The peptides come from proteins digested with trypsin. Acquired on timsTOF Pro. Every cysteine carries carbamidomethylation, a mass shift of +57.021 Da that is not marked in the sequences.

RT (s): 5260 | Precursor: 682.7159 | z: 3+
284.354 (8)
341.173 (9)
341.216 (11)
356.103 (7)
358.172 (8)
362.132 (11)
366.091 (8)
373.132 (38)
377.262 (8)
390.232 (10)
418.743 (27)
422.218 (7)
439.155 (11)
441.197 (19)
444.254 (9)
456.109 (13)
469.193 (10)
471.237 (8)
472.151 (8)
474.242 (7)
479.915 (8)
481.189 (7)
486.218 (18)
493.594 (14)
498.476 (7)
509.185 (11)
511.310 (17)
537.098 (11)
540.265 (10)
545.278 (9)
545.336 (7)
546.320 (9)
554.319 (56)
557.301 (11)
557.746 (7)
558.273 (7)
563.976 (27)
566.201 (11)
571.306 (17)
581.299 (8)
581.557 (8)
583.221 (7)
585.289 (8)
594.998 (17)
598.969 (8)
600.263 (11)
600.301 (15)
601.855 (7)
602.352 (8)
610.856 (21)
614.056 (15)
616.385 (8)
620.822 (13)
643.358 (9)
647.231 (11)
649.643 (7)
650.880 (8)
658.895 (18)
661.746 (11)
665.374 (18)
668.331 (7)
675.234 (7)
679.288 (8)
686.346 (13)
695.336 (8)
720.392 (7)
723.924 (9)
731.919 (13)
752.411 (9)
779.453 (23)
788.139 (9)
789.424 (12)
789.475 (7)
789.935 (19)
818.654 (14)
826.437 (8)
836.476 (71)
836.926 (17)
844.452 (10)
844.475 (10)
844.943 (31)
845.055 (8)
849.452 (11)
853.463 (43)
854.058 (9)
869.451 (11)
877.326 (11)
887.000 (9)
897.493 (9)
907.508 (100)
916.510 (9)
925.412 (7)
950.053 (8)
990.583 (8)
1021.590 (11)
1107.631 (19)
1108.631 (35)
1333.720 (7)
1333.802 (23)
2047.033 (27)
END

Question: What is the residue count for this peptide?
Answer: The peptide is 19 residues long.

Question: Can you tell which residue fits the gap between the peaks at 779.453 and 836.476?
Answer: They sit 57.023 apart, and that matches glycine (G) (residue mass 57.021).

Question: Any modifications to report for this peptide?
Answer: Nope.

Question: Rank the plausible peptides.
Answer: INIQDEILSLAGPHSIIGR (0.99)

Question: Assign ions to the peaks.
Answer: 545.336 -> y5, 779.453 -> y7, 390.232 -> y7 2+, 836.476 -> y8, 418.743 -> y8 2+, 907.508 -> y9, 1107.631 -> y11, 554.319 -> y11 2+, 610.856 -> y12 2+, 1333.802 -> y13, 731.919 -> y14 2+, 789.424 -> y15 2+, 853.463 -> y16 2+, 341.216 -> b3, 826.437 -> b7, 665.374 -> y6-NH3, 601.855 -> y12-H2O 2+, 602.352 -> y12-NH3 2+, 658.895 -> y13-NH3 2+, 844.452 -> y16-H2O 2+, 844.943 -> y16-NH3 2+, 695.336 -> b6-H2O, 486.218 -> internal-IQDE